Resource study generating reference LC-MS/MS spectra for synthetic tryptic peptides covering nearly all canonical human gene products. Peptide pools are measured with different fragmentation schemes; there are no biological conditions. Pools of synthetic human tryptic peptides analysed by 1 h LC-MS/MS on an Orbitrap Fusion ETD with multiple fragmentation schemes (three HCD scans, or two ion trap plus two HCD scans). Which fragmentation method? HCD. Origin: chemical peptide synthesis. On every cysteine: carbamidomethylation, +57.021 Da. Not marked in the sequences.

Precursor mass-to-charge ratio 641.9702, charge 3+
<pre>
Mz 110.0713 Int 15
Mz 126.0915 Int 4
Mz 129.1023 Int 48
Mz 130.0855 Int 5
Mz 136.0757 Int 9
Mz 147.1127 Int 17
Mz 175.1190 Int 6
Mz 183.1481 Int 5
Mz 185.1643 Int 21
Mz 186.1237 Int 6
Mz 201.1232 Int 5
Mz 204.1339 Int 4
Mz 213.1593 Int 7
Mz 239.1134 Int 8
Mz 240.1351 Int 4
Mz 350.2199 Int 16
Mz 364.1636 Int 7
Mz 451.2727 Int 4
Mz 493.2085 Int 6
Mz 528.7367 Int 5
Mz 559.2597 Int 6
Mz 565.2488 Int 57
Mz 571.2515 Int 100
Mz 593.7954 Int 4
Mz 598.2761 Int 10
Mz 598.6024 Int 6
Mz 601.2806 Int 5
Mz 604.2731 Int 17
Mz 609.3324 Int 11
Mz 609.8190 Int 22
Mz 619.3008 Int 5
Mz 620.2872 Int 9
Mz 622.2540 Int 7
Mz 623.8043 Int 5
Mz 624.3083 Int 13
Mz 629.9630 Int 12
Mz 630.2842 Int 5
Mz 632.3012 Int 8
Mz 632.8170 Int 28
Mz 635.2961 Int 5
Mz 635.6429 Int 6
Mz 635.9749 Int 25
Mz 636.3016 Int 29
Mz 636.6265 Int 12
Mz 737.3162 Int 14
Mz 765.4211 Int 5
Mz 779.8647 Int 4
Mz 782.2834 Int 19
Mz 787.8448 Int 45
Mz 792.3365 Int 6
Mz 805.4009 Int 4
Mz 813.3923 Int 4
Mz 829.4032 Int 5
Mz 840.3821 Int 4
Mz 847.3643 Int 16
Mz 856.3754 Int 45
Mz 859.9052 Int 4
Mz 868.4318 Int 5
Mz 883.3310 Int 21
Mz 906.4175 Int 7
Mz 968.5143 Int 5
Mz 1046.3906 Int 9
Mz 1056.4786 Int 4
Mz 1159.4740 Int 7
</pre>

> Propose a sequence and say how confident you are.
IVHTGEKLYTCEECGK - 99%

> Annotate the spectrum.
imm(H) 110.07
y1-H2O 129.10
y1-NH3 130.09
imm(Y) 136.08
y1 147.11
a2 185.16
y2-H2O 186.12
y2 204.13
b2 213.16
HT internal 239.11
b3 350.22
y3 364.16
b4 451.27
y4 493.21
y14+++ 571.25
y15+++ 604.27
y5 622.25
p-H2O+++ 635.97
p-NH3+++ 636.30
y12++ 737.32
b7 765.42
y6 782.28
y13++ 787.84
y14-H2O++ 847.36
y14++ 856.38
y7 883.33
y8 1046.39
y9 1159.47